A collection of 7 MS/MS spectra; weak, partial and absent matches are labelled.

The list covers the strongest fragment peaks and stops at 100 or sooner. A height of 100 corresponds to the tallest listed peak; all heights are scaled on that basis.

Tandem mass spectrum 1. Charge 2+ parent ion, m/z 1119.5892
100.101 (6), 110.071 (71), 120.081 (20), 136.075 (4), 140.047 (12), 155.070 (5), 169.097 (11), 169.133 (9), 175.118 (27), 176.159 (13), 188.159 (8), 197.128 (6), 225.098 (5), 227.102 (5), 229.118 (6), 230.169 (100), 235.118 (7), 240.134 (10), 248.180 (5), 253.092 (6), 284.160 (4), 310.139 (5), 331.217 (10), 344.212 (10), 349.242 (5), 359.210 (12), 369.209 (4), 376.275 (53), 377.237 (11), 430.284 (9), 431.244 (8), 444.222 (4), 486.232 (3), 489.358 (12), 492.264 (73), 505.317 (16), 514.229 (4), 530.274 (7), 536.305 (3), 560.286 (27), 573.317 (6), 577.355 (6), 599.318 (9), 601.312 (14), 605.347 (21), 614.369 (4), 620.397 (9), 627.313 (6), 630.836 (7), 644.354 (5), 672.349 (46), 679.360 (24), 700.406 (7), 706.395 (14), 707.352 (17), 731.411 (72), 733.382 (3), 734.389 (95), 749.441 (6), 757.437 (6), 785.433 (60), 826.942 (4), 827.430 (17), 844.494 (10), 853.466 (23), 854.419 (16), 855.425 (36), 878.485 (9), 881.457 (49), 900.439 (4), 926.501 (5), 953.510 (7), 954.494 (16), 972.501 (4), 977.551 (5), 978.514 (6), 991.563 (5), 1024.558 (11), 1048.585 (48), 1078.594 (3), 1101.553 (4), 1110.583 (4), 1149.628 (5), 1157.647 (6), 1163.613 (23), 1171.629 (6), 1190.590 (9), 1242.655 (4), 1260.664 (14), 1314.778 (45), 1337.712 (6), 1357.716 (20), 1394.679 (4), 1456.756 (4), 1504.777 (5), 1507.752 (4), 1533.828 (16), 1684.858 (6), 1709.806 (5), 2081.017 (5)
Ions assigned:
- 230.169: cleaved tag
- 734.389: b4
- 492.264: b2
- 731.411: y4
- 376.275: y1
- 881.457: b5
- 1048.585: y7
- 679.360: y10²⁺
- 1163.613: y8
- 853.466: a5
- 605.347: b3
- 1357.716: y10
- 120.081: imm. F
- 505.317: y2
- 1260.664: y9
- 706.395: a4
- 377.237: b1
- 844.494: y5
- 1190.590: b8
- 630.836: y9²⁺
- 627.313: PPN(+0.98)GFL internal
- 229.118: DI internal
- 577.355: a3
- 978.514: b6
- 991.563: y6
- 1504.777: y11
- 227.102: PE internal
- 310.139: PPN(+0.98) internal
- 349.242: a1
- 1242.655: y9-H2O
- 1110.583: p-H2O²⁺
- 1394.679: b10
- 514.229: PPN(+0.98)GF internal
- 1507.752: b11
ID: (+229.16)-FDIEFPPN(+0.98)GFLPEEK(+229.16)
How sure: 99%
Not ruled out: nothing close
Modifications: a TMT 6/10/11-plex tag on the N-terminus, deamidation on N8 and a TMT 6/10/11-plex tag on K15; Precursor mass error: -1.0 ppm

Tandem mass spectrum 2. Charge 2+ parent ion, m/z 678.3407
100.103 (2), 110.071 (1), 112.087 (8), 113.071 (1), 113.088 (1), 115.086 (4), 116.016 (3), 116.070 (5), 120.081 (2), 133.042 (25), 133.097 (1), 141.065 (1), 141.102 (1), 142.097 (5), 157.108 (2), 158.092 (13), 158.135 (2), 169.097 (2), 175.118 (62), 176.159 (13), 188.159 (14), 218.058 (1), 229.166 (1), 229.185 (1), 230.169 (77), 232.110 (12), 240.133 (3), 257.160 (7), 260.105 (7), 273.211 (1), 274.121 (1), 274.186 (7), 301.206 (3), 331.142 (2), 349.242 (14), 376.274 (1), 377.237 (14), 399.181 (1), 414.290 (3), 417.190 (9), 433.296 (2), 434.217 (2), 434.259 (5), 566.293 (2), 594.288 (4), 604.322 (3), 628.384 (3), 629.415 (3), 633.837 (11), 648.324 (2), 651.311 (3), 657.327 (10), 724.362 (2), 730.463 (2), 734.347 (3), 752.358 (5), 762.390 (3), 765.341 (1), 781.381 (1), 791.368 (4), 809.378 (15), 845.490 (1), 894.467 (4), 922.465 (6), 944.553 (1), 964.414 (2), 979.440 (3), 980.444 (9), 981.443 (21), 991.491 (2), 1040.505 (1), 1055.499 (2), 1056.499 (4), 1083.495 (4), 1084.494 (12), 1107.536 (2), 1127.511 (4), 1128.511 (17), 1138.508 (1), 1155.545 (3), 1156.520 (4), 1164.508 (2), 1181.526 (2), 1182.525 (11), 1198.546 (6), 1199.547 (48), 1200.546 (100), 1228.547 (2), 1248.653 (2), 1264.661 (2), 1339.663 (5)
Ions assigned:
- 230.169: cleaved tag
- 175.118: y1
- 133.042: imm. C(cam)
- 809.378: b6
- 349.242: a1
- 377.237: b1
- 158.092: y1-NH3
- 417.190: y3-NH3
- 112.087: imm. R-NH3
- 257.160: y2-NH3
- 274.186: y2
- 922.465: b7
- 752.358: b5
- 434.259: b2
- 791.368: b6-H2O
- 594.288: b3
- 894.467: a7
- 651.311: b4
- 762.390: y7
- 734.347: b5-H2O
- 979.440: y9
- 604.322: y5
- 566.293: a3
- 157.108: y1-H2O
- 434.217: y3
- 724.362: a5
- 331.142: GIC(+57.02) internal
- 120.081: imm. F
- 781.381: a6
ID: (+229.16)-FGC(+57.02)GTGIC(+57.02)VR
How sure: 99%
Not ruled out: nothing close
Modifications: a TMT 6/10/11-plex tag on the N-terminus, carbamidomethylation on C3 and carbamidomethylation on C8; Precursor mass error: -1.5 ppm

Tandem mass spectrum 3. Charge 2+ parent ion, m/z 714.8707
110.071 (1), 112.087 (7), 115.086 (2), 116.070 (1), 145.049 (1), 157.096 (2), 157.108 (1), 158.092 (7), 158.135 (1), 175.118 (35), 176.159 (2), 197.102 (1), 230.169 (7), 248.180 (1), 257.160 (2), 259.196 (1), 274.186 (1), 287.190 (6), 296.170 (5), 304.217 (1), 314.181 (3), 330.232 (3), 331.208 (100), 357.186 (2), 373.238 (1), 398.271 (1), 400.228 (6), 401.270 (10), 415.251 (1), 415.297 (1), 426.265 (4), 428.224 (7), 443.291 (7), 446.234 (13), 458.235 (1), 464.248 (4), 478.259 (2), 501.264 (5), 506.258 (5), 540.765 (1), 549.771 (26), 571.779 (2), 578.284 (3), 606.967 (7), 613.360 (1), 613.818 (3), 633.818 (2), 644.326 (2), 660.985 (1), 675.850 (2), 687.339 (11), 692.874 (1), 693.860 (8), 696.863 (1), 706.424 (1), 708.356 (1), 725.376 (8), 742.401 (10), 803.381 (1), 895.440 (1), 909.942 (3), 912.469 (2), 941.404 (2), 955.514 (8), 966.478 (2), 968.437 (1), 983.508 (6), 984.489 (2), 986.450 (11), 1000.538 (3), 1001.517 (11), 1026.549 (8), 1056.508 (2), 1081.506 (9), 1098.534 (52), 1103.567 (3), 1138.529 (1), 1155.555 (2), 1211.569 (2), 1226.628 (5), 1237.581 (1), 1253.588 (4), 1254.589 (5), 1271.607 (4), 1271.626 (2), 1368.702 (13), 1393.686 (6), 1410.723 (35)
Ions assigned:
- 331.208: y3
- 1098.534: b9
- 175.118: y1
- 549.771: b9²⁺
- 446.234: y4
- 986.450: y10
- 687.339: y7
- 742.401: b5
- 1081.506: b9-NH3
- 725.376: b5-NH3
- 955.514: a8
- 443.291: b2
- 112.087: imm. R-NH3
- 158.092: y1-NH3
- 428.224: b6²⁺
- 230.169: cleaved tag
- 983.508: b8
- 287.190: b1
- 426.265: b2-NH3
- 314.181: y3-NH3
- 578.284: b10²⁺
- 966.478: b8-NH3
- 157.096: GV internal
- 257.160: y2-NH3
- 912.469: b7
- 571.779: y11²⁺
- 1155.555: b10
- 415.297: a2
- 968.437: y10-H2O
- 895.440: b7-NH3
- 1138.529: b10-NH3
- 259.196: a1
- 157.108: y1-H2O
- 613.360: b4
- 540.765: b9-H2O²⁺
- 274.186: y2
ID: (+229.16)-GRP(+15.99)GEP(+15.99)GADGVR
How sure: 75%
Not ruled out: nothing close

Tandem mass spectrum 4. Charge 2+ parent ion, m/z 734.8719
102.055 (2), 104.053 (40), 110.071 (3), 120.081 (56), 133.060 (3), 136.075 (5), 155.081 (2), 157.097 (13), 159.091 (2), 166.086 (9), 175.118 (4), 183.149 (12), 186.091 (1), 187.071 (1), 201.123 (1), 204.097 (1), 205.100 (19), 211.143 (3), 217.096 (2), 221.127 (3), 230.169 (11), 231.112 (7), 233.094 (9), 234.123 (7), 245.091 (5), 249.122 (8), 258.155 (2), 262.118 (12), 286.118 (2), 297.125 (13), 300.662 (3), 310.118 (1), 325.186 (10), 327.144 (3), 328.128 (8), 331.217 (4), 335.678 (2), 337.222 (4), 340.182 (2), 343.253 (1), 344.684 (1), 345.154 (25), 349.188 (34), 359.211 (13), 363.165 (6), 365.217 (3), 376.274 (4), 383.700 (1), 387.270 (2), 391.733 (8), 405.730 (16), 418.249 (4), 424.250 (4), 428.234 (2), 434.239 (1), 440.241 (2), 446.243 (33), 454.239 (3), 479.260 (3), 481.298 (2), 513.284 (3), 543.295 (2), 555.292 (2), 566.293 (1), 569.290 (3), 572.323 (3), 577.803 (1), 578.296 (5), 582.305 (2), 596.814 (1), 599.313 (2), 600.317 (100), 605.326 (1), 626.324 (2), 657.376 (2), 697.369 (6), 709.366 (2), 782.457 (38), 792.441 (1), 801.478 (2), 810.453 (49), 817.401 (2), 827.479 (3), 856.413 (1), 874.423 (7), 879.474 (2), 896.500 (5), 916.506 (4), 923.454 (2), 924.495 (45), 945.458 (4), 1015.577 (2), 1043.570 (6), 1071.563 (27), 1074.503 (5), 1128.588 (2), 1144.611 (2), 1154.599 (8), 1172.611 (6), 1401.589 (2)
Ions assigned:
- 600.317: b4
- 120.081: imm. F
- 810.453: b6
- 924.495: b7
- 104.053: imm. M
- 782.457: a6
- 446.243: b2
- 1071.563: b8
- 345.154: NFT-H2O internal
- 205.100: TM-CO internal
- 359.211: b1
- 297.125: y2
- 262.118: NF internal
- 183.149: PI-CO internal
- 230.169: cleaved tag
- 325.186: PIN internal
- 233.094: TM internal
- 166.086: y1
- 249.122: FT internal
- 1154.599: b9-H2O
- 231.112: FT-H2O internal
- 234.123: NF-CO internal
- 1043.570: a8
- 697.369: b5
- 363.165: NFT internal
- 1172.611: b9
- 896.500: a7
- 418.249: a2
- 331.217: a1
- 479.260: PGPIN internal
- 365.217: PGPI internal
- 211.143: PI internal
- 572.323: a4
- 221.127: FT-CO internal
- 428.234: b2-H2O
- 155.081: PG internal
- 582.305: b4-H2O
- 102.055: imm. E
- 626.324: PGPINF internal
- 543.295: b3
- 1144.611: a9
- 792.441: b6-H2O
ID: (+229.16)-ESPGPINFTMF
How sure: 99%
Not ruled out: nothing close
Modifications: a TMT 6/10/11-plex tag on the N-terminus; Precursor mass error: +1.5 ppm

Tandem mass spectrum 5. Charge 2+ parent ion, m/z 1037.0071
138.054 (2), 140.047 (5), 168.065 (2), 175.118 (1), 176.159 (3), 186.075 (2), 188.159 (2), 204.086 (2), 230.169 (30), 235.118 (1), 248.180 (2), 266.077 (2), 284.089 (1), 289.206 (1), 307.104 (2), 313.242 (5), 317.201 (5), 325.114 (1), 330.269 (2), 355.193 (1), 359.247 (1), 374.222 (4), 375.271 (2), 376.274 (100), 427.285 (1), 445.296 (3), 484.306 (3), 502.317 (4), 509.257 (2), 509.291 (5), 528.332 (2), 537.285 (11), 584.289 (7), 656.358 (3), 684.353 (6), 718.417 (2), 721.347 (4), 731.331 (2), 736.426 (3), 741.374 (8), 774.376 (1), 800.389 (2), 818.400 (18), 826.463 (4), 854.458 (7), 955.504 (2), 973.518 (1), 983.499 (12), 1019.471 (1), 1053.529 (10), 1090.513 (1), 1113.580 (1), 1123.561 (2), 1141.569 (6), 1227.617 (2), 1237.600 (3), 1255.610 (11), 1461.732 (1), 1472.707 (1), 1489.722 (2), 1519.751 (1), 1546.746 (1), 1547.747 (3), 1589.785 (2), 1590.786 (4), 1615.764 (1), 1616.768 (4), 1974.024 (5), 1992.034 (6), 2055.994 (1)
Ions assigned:
- 376.274: y1
- 230.169: cleaved tag
- 818.400: y5
- 983.499: b7
- 1255.610: b10
- 537.285: b3
- 741.374: b5
- 854.458: b6
- 584.289: y3
- 684.353: b4
- 1141.569: b9
- 509.291: a3
- 317.201: b1
- 721.347: y4
- 374.222: b2
- 826.463: a6
- 656.358: a4
- 1237.600: b10-H2O
- 1489.722: b12
- 509.257: y2-H2O
- 955.504: a7
- 1227.617: a10
- 1123.561: b9-H2O
- 289.206: a1
- 1546.746: b13
- 1090.513: y8
- 359.247: y1-NH3
- 235.118: PH internal
- 1019.471: y7
- 1472.707: b12-NH3
- 1461.732: a12
- 1113.580: a9
ID: (+229.16)-SGYFGLEASNPHGC(+47.98)K(+229.16)
How sure: 90%
Not ruled out: nothing close
Modifications: a TMT 6/10/11-plex tag on the N-terminus, trioxidation on C14 and a TMT 6/10/11-plex tag on K15; Precursor mass error: -2.0 ppm

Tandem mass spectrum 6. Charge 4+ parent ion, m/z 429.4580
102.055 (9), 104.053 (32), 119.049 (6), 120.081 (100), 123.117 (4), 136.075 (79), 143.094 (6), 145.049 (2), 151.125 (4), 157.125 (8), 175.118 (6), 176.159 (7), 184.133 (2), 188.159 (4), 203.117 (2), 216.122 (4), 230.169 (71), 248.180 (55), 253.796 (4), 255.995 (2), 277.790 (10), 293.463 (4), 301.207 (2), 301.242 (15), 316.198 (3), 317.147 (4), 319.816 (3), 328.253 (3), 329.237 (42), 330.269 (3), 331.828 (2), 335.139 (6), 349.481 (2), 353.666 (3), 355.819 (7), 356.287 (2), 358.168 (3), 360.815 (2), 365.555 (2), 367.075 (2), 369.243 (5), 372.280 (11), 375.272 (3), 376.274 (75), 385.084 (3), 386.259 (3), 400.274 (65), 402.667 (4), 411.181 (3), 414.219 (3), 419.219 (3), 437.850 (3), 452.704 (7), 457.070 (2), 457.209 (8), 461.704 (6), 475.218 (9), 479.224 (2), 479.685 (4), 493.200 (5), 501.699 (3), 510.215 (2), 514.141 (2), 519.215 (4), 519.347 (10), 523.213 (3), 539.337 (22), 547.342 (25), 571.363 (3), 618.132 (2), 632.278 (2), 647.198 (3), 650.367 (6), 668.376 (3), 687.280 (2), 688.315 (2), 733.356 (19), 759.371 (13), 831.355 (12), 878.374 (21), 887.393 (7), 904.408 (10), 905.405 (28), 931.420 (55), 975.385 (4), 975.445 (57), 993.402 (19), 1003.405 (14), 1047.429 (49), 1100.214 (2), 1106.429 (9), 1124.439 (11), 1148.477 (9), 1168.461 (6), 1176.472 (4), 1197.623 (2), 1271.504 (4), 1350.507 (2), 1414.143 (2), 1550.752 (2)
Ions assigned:
- 120.081: imm. F
- 136.075: imm. Y
- 376.274: y1
- 230.169: cleaved tag
- 400.274: b2
- 1047.429: b7
- 329.237: b1
- 104.053: imm. M
- 547.342: b3
- 539.337: y2
- 301.242: a1
- 372.280: a2
- 519.347: a3
- 1148.477: a8
- 102.055: imm. E
- 461.704: y5²⁺
- 650.367: y3-H2O
- 1168.461: y7
- 402.667: y4-NH3²⁺
- 519.215: y6²⁺
- 1176.472: b8
- 668.376: y3
- 411.181: y4²⁺
- 510.215: y6-H2O²⁺
ID: (+229.16)-VAFMDTDEYK(+229.16) with a calcium ion in place of two protons (+37.947 Da); the site is not settled
How sure: 90%
Not ruled out: nothing close

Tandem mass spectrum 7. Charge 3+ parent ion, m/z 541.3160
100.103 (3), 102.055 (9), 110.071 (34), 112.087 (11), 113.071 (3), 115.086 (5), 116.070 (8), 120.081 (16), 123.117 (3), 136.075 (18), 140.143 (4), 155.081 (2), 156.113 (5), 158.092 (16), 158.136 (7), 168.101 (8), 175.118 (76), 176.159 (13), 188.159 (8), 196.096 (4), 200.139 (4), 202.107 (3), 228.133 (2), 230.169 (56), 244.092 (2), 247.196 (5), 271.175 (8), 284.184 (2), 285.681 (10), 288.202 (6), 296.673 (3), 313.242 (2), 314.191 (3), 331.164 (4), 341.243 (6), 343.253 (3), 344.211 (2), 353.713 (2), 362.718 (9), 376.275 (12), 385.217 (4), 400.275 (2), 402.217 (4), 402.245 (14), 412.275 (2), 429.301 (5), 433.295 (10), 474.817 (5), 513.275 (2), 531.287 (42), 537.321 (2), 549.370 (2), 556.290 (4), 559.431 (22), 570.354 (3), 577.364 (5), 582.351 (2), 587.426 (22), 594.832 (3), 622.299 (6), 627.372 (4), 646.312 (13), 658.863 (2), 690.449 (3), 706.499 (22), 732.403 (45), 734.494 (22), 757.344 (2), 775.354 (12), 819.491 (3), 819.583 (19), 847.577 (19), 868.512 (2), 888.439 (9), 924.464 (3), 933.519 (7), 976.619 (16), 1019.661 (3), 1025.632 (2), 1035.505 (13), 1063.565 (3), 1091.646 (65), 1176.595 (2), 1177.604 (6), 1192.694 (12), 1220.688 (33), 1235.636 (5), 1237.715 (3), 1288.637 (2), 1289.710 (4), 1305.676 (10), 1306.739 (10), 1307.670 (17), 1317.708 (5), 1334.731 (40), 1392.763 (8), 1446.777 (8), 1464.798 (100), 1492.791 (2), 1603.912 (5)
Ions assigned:
- 175.118: y1
- 1091.646: b5
- 230.169: cleaved tag
- 531.287: y4
- 1334.731: b7
- 1220.688: b6
- 559.431: a1
- 706.499: a2
- 734.494: b2
- 587.426: b1
- 819.583: a3
- 847.577: b3
- 158.092: y1-NH3
- 120.081: imm. F
- 976.619: b4
- 402.245: y3
- 1035.505: y8
- 646.312: y5
- 775.354: y6
- 1192.694: a6
- 112.087: imm. R-NH3
- 1306.739: a7
- 888.439: y7
- 102.055: imm. E
- 271.175: y2-NH3
- 288.202: y2
- 1317.708: b7-NH3
- 385.217: y3-NH3
- 200.139: NI-CO internal
- 513.275: y4-H2O
- 244.092: EN internal
- 228.133: NI internal
- 658.863: b7-H2O²⁺
- 757.344: y6-H2O
- 537.321: b5-H2O²⁺
ID: (+229.16)-K(+229.16)FIEDENIR
How sure: 99%
Not ruled out: nothing close
Modifications: a TMT 6/10/11-plex tag on the N-terminus and a TMT 6/10/11-plex tag on K1; Precursor mass error: +1.3 ppm

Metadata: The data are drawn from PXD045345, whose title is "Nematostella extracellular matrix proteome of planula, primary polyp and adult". Species sampled: Nematostella vectensis. The enzyme used for digestion was trypsin. MS instrument: Q Exactive.